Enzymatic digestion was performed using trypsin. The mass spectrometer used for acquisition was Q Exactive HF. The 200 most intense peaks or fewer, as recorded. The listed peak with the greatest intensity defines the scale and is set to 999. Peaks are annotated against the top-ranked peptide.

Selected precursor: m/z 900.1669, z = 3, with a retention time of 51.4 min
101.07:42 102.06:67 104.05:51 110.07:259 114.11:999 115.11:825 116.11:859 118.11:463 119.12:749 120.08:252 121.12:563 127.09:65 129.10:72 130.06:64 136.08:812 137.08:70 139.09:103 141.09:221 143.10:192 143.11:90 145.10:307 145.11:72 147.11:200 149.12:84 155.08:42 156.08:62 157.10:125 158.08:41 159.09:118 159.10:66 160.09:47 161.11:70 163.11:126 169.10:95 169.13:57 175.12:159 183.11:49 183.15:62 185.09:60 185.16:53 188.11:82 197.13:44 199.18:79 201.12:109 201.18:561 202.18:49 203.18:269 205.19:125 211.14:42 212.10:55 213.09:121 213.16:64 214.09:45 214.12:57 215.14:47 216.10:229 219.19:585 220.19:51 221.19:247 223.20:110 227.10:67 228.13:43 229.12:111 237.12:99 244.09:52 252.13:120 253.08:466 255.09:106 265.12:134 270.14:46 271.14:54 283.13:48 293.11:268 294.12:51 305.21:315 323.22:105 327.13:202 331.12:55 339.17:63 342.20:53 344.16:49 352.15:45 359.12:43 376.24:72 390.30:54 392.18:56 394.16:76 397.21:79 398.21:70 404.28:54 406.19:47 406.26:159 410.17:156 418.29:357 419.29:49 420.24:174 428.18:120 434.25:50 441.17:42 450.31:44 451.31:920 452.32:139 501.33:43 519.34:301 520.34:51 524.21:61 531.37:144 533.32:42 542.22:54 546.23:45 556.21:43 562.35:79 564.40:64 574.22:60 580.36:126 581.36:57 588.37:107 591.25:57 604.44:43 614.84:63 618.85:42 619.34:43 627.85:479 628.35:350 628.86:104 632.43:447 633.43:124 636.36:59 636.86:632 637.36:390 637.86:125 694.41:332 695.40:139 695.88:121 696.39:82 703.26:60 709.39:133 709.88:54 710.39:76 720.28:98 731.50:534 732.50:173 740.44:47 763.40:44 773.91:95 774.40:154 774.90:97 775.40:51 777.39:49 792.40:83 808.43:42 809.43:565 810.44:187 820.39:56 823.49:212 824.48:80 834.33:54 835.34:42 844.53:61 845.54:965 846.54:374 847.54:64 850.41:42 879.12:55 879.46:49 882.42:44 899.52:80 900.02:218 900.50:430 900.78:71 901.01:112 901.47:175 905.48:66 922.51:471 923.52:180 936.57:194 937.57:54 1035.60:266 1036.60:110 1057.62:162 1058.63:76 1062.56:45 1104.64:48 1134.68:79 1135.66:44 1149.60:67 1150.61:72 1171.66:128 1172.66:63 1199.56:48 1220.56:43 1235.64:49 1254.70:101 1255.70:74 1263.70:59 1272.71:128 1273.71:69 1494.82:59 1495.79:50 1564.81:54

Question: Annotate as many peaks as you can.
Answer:
| m/z | ion |
|---|---|
| 102.06 | imm. E |
| 114.11 | reporter ion |
| 115.11 | reporter ion |
| 116.11 | reporter ion |
| 118.11 | reporter ion |
| 119.12 | reporter ion |
| 121.12 | reporter ion |
| 136.08 | imm. Y |
| 137.08 | imm. Y+i |
| 327.13 | internal-NPD |
| 331.12 | internal-DNT |
| 342.20 | internal-EVL |
| 359.12 | internal-DNE |
| 392.18 | internal-YEV |
| 394.16 | internal-TYE |
| 406.26 | b1 |
| 428.18 | internal-PDNT |
| 441.17 | internal-NPDN |
| 451.31 | y1 |
| 452.32 | y1+i |
| 501.33 | b2-H2O |
| 519.34 | b2 |
| 520.34 | b2+i |
| 562.35 | y2-H2O |
| 580.36 | y2 |
| 604.44 | a3 |
| 632.43 | b3 |
| 633.43 | b3+i |
| 694.41 | y3 |
| 720.28 | internal-PDNTYE |
| 731.50 | b4 |
| 732.50 | b4+i |
| 792.40 | y4-NH3 |
| 809.43 | y4 |
| 810.44 | y4+i |
| 845.54 | b5 |
| 846.54 | b5+i |
| 847.54 | b5+2i |
| 905.48 | y5-NH3 |
| 922.51 | y5 |
| 923.52 | y5+i |
| 1035.60 | y6 |
| 1036.60 | y6+i |
| 1057.62 | b7 |
| 1134.68 | y7 |
| 1171.66 | b8 |
| 1172.66 | b8+i |
| 1254.70 | b9-H2O |
| 1255.70 | b9-H2O+i |
| 1263.70 | y8 |
| 1272.71 | b9 |
| 1273.71 | b9+i |
| 1564.81 | b11 |

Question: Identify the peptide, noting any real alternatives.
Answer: [iTRAQ8plex]-TLIVNPDNTYEVLIDNEK[iTRAQ8plex]
Certainty: near certain, 99%

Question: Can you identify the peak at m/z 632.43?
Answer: The peak at m/z 632.43 is b3: the first 3 residues (TLI), charge 1+.

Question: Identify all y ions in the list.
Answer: y1, y2, y3, y4, y5, y6, y7 and y8.

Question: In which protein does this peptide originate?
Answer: Calreticulin (C7M84_018666, A0A3R7PYG5), residues 171 to 188 (not unique: other genes encoding it, 1).